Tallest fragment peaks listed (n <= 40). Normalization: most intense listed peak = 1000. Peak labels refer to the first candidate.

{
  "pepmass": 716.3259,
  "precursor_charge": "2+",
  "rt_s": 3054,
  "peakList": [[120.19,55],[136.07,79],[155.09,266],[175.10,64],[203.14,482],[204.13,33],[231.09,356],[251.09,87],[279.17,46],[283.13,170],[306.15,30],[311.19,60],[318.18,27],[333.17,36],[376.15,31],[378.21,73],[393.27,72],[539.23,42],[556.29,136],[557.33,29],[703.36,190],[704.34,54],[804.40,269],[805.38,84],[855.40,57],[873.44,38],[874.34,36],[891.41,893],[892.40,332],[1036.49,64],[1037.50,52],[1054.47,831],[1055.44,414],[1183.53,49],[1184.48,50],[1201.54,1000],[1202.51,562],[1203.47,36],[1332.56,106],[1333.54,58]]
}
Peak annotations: y1 at 175.10, y2 at 306.15, y3 at 393.27, y4 at 556.29, y5 at 703.36, y6 at 804.40, y7 at 891.41, y8 at 1054.47, y9 at 1201.54, y10 at 1332.56, b2 at 231.09, b3 at 378.21, y3-NH3 at 376.15, y4-NH3 at 539.23, y7-H2O at 873.44, y8-H2O at 1036.49, y9-H2O at 1183.53, y9-NH3 at 1184.48, a2 at 203.14, F immonium at 120.19, Y immonium at 136.07, y4 M+1 at 557.33, y5 M+1 at 704.34, y6 M+1 at 805.38, y7 M+1 at 892.40, y8 M+1 at 1055.44, y9 M+1 at 1202.51, y10 M+1 at 1333.54
Hits:
* VMFYSTFYSMR - confident
Modifications: none | Elemental formula: C67H94N14O17S2 | Backbone bonds with an ion: 10 of 10 | Residues whose order the peaks leave open: none

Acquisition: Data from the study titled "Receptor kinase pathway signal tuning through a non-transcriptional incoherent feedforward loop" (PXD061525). The sample was prepared from Arabidopsis thaliana. Conditions of this sample: treatment: CLE45 peptide; material: roots; dose: 20 nM; time: 3 h treatment; extract: anti-GFP immunoprecipitate, gel lane 15-250 kDa. Proteins were proteolysed with trypsin. Instrument for these spectra: Orbitrap Fusion. MS2 resolution: low (0.5 m/z tolerance).